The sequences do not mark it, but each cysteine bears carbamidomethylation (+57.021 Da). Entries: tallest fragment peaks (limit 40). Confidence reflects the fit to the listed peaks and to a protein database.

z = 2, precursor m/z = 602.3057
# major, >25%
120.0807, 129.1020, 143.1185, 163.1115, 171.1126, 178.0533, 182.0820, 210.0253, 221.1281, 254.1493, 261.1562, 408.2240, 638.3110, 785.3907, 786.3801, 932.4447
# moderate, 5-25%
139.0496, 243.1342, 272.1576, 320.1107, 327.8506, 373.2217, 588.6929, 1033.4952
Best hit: GLTFFTEFNK
Confidence: 99%
Modified residues: none; Theoretical neutral mass: 1202.5972 Da; Precursor error: -0.3 ppm; Cleavages seen: 6 of 9; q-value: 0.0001; Observed mass: 1202.597 Da
Labelled peaks: [(120.0807, "imm F"), (129.1020, "y(1)-18"), (143.1185, "a(2)"), (171.1126, "b(2)"), (254.1493, "b(3)-18"), (261.1562, "y(2)"), (272.1576, "b(3)"), (408.2240, "y(3)"), (638.3110, "y(5)"), (785.3907, "y(6)"), (932.4447, "y(7)"), (1033.4952, "y(8)")]

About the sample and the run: The digestion used trypsin. Fragmentation: HCD; instrument: Q Exactive.